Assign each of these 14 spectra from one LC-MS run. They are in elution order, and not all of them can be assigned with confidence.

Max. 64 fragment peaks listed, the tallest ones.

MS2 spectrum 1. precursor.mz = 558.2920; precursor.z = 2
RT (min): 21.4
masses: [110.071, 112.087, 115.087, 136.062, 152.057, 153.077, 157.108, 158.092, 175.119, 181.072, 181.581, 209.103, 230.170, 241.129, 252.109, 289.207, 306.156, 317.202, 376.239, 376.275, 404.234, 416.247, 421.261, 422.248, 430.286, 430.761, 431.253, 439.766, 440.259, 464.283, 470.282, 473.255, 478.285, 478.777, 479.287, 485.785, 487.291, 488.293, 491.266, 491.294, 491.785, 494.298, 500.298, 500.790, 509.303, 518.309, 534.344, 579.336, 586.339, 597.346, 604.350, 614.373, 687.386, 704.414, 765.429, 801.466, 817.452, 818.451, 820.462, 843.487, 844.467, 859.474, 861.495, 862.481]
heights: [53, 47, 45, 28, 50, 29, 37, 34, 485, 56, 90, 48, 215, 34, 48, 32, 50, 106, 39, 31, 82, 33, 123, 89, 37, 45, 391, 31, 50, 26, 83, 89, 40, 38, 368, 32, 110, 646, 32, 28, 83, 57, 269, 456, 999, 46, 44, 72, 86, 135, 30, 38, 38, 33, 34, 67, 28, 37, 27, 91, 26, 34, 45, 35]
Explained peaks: {"y1": 175.119, "b1": 317.202, "b2": 404.234, "b3": 491.266, "b4": 604.350, "y1-18": 157.108, "y1-17": 158.092, "y5-98": 614.373, "b3-18": 473.255, "b4-18": 586.339, "b5-98": 687.386, "b6-98": 843.487, "b6-98^2": 422.248, "a1": 289.207, "a2": 376.239, "prec-98^2": 509.303, "R-17 immonium": 112.087, "tag ion": 230.170}
Putative peptide: [TMT6plex]-SSSIT[Phospho]RR
How sure: 0.99
Error: -0.4 ppm
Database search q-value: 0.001
Observed mass: 1114.569 Da
Order taken from the database: T5-R6

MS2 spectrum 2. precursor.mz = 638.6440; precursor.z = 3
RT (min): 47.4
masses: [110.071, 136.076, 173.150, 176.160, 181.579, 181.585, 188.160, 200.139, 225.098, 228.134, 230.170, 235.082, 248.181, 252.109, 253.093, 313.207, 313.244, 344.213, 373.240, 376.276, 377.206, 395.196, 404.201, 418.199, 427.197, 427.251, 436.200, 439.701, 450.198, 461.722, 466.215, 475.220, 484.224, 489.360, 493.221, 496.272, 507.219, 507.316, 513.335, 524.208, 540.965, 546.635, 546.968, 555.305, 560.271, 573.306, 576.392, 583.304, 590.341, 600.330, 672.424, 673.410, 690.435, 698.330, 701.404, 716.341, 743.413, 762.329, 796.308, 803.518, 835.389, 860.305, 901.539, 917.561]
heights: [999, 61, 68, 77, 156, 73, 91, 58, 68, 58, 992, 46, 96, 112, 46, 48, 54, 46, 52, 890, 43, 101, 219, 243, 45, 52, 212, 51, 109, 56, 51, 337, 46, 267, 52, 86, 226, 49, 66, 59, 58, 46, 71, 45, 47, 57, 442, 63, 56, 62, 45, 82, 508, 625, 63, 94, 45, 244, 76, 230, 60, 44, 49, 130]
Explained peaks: {"y1": 376.276, "y2": 489.360, "y3": 576.392, "y4": 690.435, "y5": 803.518, "y6": 917.561, "b1": 377.206, "b5": 860.305, "y4-18": 672.424, "y4-17": 673.410, "b2-64": 427.251, "b3-98": 560.271, "b5-98": 762.329, "b5-64": 796.308, "b6-98^2": 450.198, "b7-98^2": 507.219, "internal-NL-28": 200.139, "internal-DH-28": 225.098, "internal-NL": 228.134, "internal-HN": 252.109, "internal-DH": 253.093, "H immonium": 110.071, "tag ion": 230.170}
Putative peptide: [TMT6plex]-M[Oxidation]NS[Phospho]SDHNLNSLK[TMT6plex]
How sure: 0.75
Lower-ranked matches: [TMT6plex]-M[Oxidation]NSS[Phospho]DHNLNSLK[TMT6plex], 0.20
Observed mass: 1912.910 Da

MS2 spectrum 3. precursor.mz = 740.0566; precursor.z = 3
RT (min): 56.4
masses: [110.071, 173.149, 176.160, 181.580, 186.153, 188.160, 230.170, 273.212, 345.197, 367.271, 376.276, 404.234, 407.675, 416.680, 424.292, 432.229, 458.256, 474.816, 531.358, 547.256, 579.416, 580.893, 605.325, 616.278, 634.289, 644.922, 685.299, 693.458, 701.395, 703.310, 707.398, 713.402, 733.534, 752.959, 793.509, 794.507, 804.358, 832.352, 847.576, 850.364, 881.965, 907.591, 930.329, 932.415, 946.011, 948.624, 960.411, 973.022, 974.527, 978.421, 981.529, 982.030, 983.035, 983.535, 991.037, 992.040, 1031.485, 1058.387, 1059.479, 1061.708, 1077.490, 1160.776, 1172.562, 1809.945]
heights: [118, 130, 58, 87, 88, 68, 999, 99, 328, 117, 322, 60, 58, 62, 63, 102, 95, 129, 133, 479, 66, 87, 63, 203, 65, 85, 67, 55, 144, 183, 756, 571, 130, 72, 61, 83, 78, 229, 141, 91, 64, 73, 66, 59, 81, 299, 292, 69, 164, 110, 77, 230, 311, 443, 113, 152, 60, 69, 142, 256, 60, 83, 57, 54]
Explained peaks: {"y1": 376.276, "y2": 733.534, "y2^2": 367.271, "y3": 847.576, "y3^2": 424.292, "y4": 948.624, "y4^2": 474.816, "y5": 1061.708, "y5^2": 531.358, "y6": 1160.776, "y6^2": 580.893, "y7^2": 644.922, "b1": 345.197, "b2": 432.229, "b3": 547.256, "b4": 634.289, "b6": 930.329, "b7": 1058.387, "b4-18": 616.278, "b5-98": 703.310, "b6-98": 832.352, "b7-98": 960.411, "b8-98": 1059.479, "b9-98": 1172.562, "a2": 404.234, "prec-98^3": 707.398, "tag ion": 230.170}
Putative peptide: [TMT6plex]-DSDSS[Phospho]EQVLTNK[TMT6plex]K[TMT6plex]
How sure: 0.70
Lower-ranked matches: [TMT6plex]-DSDS[Phospho]SEQVLTNK[TMT6plex]K[TMT6plex], 0.30
Observed mass: 2217.148 Da

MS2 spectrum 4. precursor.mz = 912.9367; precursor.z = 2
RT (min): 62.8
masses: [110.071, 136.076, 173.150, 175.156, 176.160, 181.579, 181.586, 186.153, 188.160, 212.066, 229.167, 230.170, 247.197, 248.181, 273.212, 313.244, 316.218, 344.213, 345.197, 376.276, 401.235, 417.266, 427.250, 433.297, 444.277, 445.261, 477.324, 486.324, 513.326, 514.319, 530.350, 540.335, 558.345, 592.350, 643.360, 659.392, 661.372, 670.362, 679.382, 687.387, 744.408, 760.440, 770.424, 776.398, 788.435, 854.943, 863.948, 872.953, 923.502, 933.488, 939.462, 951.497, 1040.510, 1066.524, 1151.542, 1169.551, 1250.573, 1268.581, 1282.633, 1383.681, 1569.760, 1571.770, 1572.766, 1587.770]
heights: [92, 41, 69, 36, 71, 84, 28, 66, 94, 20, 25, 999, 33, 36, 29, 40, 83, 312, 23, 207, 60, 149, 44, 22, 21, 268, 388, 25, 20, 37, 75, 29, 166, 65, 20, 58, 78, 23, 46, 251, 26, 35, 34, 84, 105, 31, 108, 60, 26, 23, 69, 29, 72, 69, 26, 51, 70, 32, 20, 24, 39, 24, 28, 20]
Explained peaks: {"y1": 376.276, "y2": 477.324, "y3": 592.350, "b1": 344.213, "b2": 445.261, "b3": 558.345, "b4": 687.387, "b5": 788.435, "b6": 951.497, "b7": 1066.524, "y4-98": 661.372, "y5-98": 776.398, "y6-98": 939.462, "y7-98": 1040.510, "y8-98": 1169.551, "y9-98": 1282.633, "y10-98": 1383.681, "b2-18": 427.250, "b3-18": 540.335, "b4-17": 670.362, "b5-18": 770.424, "b6-18": 933.488, "b9-98": 1250.573, "a1": 316.218, "a2": 417.266, "a3": 530.350, "a4": 659.392, "a5": 760.440, "a6": 923.502, "prec-98^2": 863.948, "Y immonium": 136.076, "tag ion": 230.170}
Putative peptide: [TMT6plex]-NTLETYDS[Phospho]DTK[TMT6plex]
How sure: 0.99
Error: -0.4 ppm
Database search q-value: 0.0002
Observed mass: 1823.859 Da
Order taken from the database: none

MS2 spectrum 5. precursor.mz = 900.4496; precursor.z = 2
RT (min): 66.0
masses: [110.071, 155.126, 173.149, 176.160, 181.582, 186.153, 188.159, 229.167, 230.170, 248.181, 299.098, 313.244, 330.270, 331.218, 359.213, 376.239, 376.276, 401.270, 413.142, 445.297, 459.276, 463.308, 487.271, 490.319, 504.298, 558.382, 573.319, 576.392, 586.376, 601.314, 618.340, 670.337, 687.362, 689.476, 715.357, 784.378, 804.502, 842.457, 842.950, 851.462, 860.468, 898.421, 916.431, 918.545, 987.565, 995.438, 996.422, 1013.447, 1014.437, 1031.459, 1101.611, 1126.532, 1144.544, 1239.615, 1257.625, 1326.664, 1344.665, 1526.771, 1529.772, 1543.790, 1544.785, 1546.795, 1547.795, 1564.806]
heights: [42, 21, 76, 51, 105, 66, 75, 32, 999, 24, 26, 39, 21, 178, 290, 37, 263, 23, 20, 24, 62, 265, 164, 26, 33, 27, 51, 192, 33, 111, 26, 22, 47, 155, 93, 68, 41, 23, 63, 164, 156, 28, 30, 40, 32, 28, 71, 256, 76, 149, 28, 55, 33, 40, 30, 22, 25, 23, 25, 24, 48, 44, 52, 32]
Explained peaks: {"y1": 376.276, "y2": 463.308, "y3": 576.392, "y4": 689.476, "y5": 804.502, "y6": 918.545, "b1": 359.213, "b2": 487.271, "b3": 601.314, "b4": 715.357, "y2-18": 445.297, "y3-18": 558.382, "y7-98": 987.565, "y8-98": 1101.611, "b5-98": 784.378, "b6-98": 898.421, "b7-98": 1013.447, "b8-98": 1126.532, "b9-98": 1239.615, "a1": 331.218, "a2": 459.276, "a3": 573.319, "a4": 687.362, "prec-98^2": 851.462, "tag ion": 230.170}
Putative peptide: [TMT6plex]-EQNNS[Phospho]NDILSK[TMT6plex]
How sure: 0.99
Error: -1.2 ppm
Observed mass: 1798.885 Da
Order taken from the database: none

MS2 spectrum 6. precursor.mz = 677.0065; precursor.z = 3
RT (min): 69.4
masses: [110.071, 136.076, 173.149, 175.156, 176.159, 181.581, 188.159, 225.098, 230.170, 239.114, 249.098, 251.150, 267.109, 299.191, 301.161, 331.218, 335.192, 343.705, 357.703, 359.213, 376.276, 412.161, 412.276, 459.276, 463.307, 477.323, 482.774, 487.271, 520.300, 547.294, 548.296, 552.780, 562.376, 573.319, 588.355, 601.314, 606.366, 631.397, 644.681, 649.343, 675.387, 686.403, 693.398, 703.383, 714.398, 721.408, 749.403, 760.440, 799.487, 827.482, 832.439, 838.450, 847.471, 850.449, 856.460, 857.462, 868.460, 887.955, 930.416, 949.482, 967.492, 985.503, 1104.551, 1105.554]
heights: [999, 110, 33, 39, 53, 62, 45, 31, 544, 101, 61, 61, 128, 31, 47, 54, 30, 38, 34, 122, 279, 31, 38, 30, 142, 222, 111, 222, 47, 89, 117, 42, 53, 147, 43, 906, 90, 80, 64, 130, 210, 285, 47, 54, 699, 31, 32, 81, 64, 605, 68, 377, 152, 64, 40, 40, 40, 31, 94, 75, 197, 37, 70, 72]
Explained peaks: {"y1": 376.276, "y2": 477.323, "y3": 606.366, "b1": 359.213, "b2": 487.271, "b3": 601.314, "b4": 714.398, "b5": 827.482, "b6^2": 482.774, "b7^2": 547.294, "y3-18": 588.355, "y4-98": 675.387, "y5-98": 838.450, "y6-98": 967.492, "y7-98": 1104.551, "y7-98^2": 552.780, "a1": 331.218, "a2": 459.276, "a3": 573.319, "a4": 686.403, "a5": 799.487, "internal-HE-28": 239.114, "internal-HE-18": 249.098, "internal-LH": 251.150, "internal-HE": 267.109, "H immonium": 110.071, "Y immonium": 136.076, "tag ion": 230.170, "y7-98 isotope": 1105.554}
Putative peptide: [TMT6plex]-EQNILHEYS[Phospho]ETK[TMT6plex]
How sure: 0.99
Error: +0.3 ppm
Observed mass: 2027.998 Da
Order taken from the database: Y8-S9

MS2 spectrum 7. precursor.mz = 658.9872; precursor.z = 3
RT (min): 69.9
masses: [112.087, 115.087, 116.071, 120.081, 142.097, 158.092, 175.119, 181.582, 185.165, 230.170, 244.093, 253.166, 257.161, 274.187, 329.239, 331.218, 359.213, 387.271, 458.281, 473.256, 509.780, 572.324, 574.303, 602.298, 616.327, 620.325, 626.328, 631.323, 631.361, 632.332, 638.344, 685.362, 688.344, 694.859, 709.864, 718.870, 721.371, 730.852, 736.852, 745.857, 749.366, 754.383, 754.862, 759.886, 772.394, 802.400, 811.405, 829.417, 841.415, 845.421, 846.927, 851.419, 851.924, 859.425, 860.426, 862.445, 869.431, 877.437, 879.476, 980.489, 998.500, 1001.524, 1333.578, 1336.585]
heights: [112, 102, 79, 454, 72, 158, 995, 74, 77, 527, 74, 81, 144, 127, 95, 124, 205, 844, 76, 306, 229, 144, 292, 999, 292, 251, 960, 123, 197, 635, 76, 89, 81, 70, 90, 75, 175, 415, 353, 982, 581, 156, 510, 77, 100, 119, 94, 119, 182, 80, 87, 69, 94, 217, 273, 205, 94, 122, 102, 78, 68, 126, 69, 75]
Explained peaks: {"y1": 175.119, "y2": 274.187, "y3": 387.271, "b1": 359.213, "b2": 473.256, "b3": 602.298, "b4": 749.366, "b5": 862.445, "b6^2": 509.780, "y1-17": 158.092, "y2-17": 257.161, "y6-98": 685.362, "y7-98": 772.394, "y8-98": 859.425, "y11-98^2": 638.344, "y13-98^2": 759.886, "b5-17": 845.421, "b6-17": 1001.524, "b9-98^2": 631.323, "b10-98^2": 688.344, "b11-98^2": 745.857, "b12-98^2": 802.400, "a1": 331.218, "a3": 574.303, "a4": 721.371, "prec-98^3": 626.328, "internal-NE": 244.093, "R-17 immonium": 112.087, "F immonium": 120.081, "tag ion": 230.170}
Putative peptide: [TMT6plex]-ENEFLRSSS[Phospho]NDLVR
How sure: 0.85
Lower-ranked matches: [TMT6plex]-ENEFLRSS[Phospho]SNDLVR, 0.10
Error: -0.7 ppm
Observed mass: 1973.940 Da
Order taken from the database: S7-D11

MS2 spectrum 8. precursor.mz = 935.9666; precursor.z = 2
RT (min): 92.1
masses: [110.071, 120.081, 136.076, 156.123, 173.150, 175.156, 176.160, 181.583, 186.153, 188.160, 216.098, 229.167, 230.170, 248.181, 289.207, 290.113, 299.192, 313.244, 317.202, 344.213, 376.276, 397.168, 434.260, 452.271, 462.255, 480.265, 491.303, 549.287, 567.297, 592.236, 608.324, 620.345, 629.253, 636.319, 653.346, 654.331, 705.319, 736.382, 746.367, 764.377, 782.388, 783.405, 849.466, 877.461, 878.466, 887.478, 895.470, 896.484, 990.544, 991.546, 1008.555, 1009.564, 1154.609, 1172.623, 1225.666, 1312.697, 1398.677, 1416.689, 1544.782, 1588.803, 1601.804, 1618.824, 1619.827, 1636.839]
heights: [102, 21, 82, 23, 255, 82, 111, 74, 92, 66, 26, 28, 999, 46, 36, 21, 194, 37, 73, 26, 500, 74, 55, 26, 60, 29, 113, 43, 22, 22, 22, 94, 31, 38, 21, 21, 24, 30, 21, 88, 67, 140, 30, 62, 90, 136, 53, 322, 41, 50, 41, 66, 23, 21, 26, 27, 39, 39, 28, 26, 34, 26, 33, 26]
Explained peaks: {"y1": 376.276, "y2": 491.303, "y3": 620.345, "y4": 783.405, "b1": 317.202, "b2": 480.265, "b3": 567.297, "b2-18": 462.255, "b3-18": 549.287, "b4-98": 636.319, "b5-98": 764.377, "b6-98": 877.461, "b7-98": 990.544, "a1": 289.207, "a2": 452.271, "Y immonium": 136.076, "tag ion": 230.170, "b7-98 isotope": 991.546}
Putative peptide: [TMT6plex]-SYSS[Phospho]QLLYEDK[TMT6plex]
How sure: 0.55
Lower-ranked matches: [TMT6plex]-S[Phospho]YSSQLLYEDK[TMT6plex], 0.20; [TMT6plex]-SYS[Phospho]SQLLYEDK[TMT6plex], 0.15; [TMT6plex]-SYSSQLLY[Phospho]EDK[TMT6plex], 0.05
Observed mass: 1869.919 Da

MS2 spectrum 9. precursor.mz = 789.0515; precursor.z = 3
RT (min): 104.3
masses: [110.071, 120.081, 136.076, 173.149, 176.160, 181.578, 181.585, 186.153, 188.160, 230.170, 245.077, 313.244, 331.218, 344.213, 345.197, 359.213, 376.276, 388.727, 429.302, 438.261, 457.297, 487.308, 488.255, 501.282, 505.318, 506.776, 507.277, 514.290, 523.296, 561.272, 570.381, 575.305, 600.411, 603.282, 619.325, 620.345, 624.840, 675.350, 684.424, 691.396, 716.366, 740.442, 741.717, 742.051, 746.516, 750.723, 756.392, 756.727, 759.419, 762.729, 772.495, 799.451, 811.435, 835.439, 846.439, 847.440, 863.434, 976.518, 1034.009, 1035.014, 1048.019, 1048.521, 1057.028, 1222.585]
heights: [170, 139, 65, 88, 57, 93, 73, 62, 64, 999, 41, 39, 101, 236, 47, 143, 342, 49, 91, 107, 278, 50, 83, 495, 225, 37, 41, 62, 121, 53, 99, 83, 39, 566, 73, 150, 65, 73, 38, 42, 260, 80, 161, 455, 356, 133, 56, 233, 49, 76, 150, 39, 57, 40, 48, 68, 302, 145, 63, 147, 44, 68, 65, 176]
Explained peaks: {"y1": 376.276, "y2": 505.318, "y3": 620.345, "y4^2": 388.727, "y5^2": 438.261, "b1": 359.213, "b2": 488.255, "b3": 603.282, "b4": 716.366, "b5": 863.434, "b6": 976.518, "b8": 1222.585, "y2-18": 487.308, "y4-17": 759.419, "y7-98^2": 523.296, "a1": 331.218, "a5": 835.439, "prec-98^3": 756.392, "F immonium": 120.081, "tag ion": 230.170}
Putative peptide: [TMT6plex]-EEDIFLMDTS[Phospho]VRDEK[TMT6plex]
How sure: 0.70
Lower-ranked matches: [TMT6plex]-EEDIFLMDT[Phospho]SVRDEK[TMT6plex], 0.25
Observed mass: 2364.133 Da

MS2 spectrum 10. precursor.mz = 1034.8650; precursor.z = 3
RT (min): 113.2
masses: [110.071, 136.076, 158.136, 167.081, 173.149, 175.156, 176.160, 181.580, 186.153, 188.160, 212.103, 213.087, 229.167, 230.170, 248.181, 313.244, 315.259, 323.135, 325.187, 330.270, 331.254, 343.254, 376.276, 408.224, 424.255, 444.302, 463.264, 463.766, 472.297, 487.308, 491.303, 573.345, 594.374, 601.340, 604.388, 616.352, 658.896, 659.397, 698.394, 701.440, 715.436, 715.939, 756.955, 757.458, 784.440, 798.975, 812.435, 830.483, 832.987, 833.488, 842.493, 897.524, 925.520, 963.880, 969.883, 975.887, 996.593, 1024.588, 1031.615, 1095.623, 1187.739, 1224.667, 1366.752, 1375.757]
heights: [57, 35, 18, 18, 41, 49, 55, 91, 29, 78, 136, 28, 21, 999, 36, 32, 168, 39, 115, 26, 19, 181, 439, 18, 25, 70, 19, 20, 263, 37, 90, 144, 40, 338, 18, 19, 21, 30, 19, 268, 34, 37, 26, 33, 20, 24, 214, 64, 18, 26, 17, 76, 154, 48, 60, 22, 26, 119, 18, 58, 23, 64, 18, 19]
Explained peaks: {"y1": 376.276, "y2": 491.303, "y3": 604.388, "y4": 701.440, "y5": 830.483, "y6": 1187.739, "y6^2": 594.374, "y7^2": 658.896, "y8^2": 715.436, "b1": 343.254, "b2": 472.297, "b3": 601.340, "b4": 698.394, "b5": 812.435, "b6": 925.520, "b7": 1024.588, "b8": 1095.623, "b9": 1224.667, "y9-98^2": 756.955, "a1": 315.259, "a2": 444.302, "a3": 573.345, "a5": 784.440, "a6": 897.524, "a7": 996.593, "internal-PN": 212.103, "internal-PNL": 325.187, "internal-PNLV": 424.255, "internal-EK[TMT6plex]": 487.308, "internal-EK[TMT6plex]E": 616.352, "tag ion": 230.170, "y7^2 isotope": 659.397, "y8^2 isotope": 715.939, "y9-98^2 isotope": 757.458}
Putative peptide: [TMT6plex]-IEEPNLVAES[Phospho]TT[Phospho]IEK[TMT6plex]EPIDK[TMT6plex]
How sure: 0.45
Lower-ranked matches: [TMT6plex]-IEEPNLVAEST[Phospho]T[Phospho]IEK[TMT6plex]EPIDK[TMT6plex], 0.45; [TMT6plex]-IEEPNLVAES[Phospho]T[Phospho]TIEK[TMT6plex]EPIDK[TMT6plex], 0.05
Observed mass: 3101.573 Da

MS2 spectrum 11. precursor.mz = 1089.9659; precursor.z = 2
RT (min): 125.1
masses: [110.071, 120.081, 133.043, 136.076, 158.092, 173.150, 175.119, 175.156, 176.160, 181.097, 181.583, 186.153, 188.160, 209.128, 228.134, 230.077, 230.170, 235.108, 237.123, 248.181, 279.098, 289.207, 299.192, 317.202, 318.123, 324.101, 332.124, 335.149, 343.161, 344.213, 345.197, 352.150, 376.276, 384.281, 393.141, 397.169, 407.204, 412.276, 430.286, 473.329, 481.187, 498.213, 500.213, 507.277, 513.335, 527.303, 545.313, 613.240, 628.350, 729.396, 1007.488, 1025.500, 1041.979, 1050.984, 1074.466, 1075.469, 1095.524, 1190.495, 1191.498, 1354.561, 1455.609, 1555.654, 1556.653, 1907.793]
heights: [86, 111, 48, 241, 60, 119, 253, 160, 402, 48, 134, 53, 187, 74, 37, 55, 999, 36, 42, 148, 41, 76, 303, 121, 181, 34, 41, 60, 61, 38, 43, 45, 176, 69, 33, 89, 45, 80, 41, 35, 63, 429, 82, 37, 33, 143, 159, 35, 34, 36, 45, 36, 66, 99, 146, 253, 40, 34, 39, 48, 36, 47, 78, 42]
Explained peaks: {"y1": 175.119, "y2": 335.149, "y3": 498.213, "y4": 613.240, "y8": 1074.466, "b1": 317.202, "b2": 430.286, "b3": 545.313, "y1-17": 158.092, "y2-17": 318.123, "y3-17": 481.187, "b2-18": 412.276, "b3-18": 527.303, "b4-98": 628.350, "b5-98": 729.396, "b7-98": 1007.488, "a1": 289.207, "internal-LND": 343.161, "internal-NDY": 393.141, "F immonium": 120.081, "C(cam) immonium": 133.043, "Y immonium": 136.076, "tag ion": 230.170}
Putative peptide: [TMT6plex]-SLDT[Phospho]TYDSFLNDYC[Carbamidomethyl]R
How sure: 0.70
Lower-ranked matches: [TMT6plex]-SLDTT[Phospho]YDSFLNDYC[Carbamidomethyl]R, 0.25
Observed mass: 2177.917 Da

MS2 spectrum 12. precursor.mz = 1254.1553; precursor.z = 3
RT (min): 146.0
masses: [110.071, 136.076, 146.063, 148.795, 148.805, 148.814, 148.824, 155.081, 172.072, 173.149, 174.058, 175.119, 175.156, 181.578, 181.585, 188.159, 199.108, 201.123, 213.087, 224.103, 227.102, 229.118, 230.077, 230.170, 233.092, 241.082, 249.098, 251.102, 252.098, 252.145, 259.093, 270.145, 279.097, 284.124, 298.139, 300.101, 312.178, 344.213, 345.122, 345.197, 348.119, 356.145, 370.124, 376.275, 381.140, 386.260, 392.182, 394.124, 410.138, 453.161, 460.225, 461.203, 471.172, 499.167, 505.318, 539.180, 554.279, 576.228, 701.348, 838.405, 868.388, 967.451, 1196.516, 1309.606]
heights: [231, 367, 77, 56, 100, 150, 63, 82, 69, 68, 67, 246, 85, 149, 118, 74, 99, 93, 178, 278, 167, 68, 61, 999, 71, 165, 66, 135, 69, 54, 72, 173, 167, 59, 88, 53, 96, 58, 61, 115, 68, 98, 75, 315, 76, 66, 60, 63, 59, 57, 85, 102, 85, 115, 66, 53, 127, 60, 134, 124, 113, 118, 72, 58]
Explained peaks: {"y1": 175.119, "y2": 312.178, "y4": 554.279, "y5": 701.348, "y6": 838.405, "y7": 967.451, "y9": 1196.516, "y10": 1309.606, "b1": 174.058, "b3": 345.122, "a1": 146.063, "internal-GPE": 284.124, "internal-PEE": 356.145, "internal-LYD": 392.182, "internal-DYD": 394.124, "internal-MYD": 410.138, "internal-PEED": 471.172, "H immonium": 110.071, "Y immonium": 136.076}
Putative peptide: [Acetyl]-MNGPEEDYDS[Phospho]LYDIMYDYDINDEHFNQHR
How sure: 0.25
Lower-ranked matches: [Acetyl]-MNGPEEDYDSLYDIMY[Phospho]DYDINDEHFNQHR, 0.20; [Acetyl]-MNGPEEDY[Phospho]DSLYDIMYDYDINDEHFNQHR, 0.15; [Acetyl]-MNGPEEDYDSLY[Phospho]DIMYDYDINDEHFNQHR, 0.15
Observed mass: 3759.444 Da

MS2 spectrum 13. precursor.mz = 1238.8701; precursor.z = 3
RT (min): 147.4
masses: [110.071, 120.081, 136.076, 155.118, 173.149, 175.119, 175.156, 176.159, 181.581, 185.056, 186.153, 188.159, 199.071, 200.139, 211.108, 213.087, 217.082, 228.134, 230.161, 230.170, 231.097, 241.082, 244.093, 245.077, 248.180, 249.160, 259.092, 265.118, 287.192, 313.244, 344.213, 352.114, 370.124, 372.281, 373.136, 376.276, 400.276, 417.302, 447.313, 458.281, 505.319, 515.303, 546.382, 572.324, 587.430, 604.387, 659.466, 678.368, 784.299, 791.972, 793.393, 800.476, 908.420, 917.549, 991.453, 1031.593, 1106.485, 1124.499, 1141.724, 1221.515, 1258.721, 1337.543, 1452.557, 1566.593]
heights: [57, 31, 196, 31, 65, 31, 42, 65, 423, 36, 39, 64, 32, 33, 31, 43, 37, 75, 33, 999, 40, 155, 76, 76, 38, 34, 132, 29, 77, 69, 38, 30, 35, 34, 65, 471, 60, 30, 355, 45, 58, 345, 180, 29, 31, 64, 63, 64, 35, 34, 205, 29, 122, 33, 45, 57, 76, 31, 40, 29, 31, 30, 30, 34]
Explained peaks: {"y1": 376.276, "y2": 447.313, "y3": 546.382, "y4": 659.466, "y6": 917.549, "y7": 1031.593, "y9": 1258.721, "b1": 287.192, "b2": 400.276, "b3": 515.303, "b4": 678.368, "b5": 793.393, "b6": 908.420, "b7-98": 991.453, "b8-98": 1106.485, "b9-98": 1221.515, "b12-98": 1566.593, "a2": 372.281, "internal-IN-28": 200.139, "internal-DE-28": 217.082, "internal-IN": 228.134, "internal-EE-28": 231.097, "internal-EE-18": 241.082, "internal-NE": 244.093, "internal-DE": 245.077, "internal-EE": 259.092, "internal-NEE": 373.136, "Y immonium": 136.076, "tag ion": 230.170}
Putative peptide: [TMT6plex]-GLDYDDT[Phospho]DDDDDEEEEYINLNEELVAK[TMT6plex]
How sure: 0.55
Lower-ranked matches: [TMT6plex]-GLDYDDTDDDDDEEEEY[Phospho]INLNEELVAK[TMT6plex], 0.45
Observed mass: 3713.588 Da

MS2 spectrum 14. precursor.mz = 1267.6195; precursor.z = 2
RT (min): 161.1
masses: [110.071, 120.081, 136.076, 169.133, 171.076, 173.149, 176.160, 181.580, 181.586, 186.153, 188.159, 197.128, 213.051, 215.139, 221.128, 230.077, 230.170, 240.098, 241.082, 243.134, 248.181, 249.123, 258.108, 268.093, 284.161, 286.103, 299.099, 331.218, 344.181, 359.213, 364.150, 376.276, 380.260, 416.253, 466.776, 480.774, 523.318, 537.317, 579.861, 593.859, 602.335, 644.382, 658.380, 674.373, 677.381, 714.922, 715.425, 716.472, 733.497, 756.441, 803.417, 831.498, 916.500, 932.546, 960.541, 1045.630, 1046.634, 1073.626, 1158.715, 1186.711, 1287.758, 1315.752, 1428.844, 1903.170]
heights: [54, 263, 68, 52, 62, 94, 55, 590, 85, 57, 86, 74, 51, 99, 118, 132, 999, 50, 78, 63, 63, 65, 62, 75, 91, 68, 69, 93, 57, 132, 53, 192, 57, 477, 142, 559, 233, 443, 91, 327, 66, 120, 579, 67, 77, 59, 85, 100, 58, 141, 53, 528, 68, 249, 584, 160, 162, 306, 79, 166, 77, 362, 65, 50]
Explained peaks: {"b1": 359.213, "b2": 716.472, "b3": 831.498, "b4": 960.541, "b5": 1073.626, "b6": 1186.711, "b7": 1315.752, "b8": 1428.844, "b8^2": 714.922, "y2-18": 215.139, "b9-98^2": 756.441, "a1": 331.218, "a4": 932.546, "a5": 1045.630, "a6": 1158.715, "a7": 1287.758, "internal-K[TMT6plex]DE": 602.335, "internal-K[TMT6plex]DEI": 715.425, "F immonium": 120.081, "tag ion": 230.170, "a5 isotope": 1046.634}
Putative peptide: [TMT6plex]-EK[TMT6plex]DEIIEIT[Phospho]FNDNDSTI
How sure: 0.95
Error: +0.1 ppm
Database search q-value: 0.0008
Observed mass: 2533.224 Da
Order taken from the database: T9-I17

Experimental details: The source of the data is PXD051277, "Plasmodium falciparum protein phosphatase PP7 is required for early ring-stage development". Origin (species): Plasmodium falciparum 3D7. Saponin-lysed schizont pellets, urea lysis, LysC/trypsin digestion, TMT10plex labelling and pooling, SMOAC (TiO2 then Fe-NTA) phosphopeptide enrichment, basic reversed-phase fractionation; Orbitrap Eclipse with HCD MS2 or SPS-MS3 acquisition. Conditions of this sample: strain: 3D7 DiCre PP7-HA:loxP; material: schizonts (saponin-lysed parasite pellet); medium: RPMI 1640 with Albumax II in human erythrocytes; extract: SMOAC phosphopeptide enrichment, basic reversed-phase fractionation; tmt channels: vehicle (DMSO) vs rapamycin-induced PP7 disruption, 5 each; fraction: fraction 4. Peptides were produced with trypsin as the protease. The fragmentation method was HCD, and the measurements were made on Orbitrap Eclipse.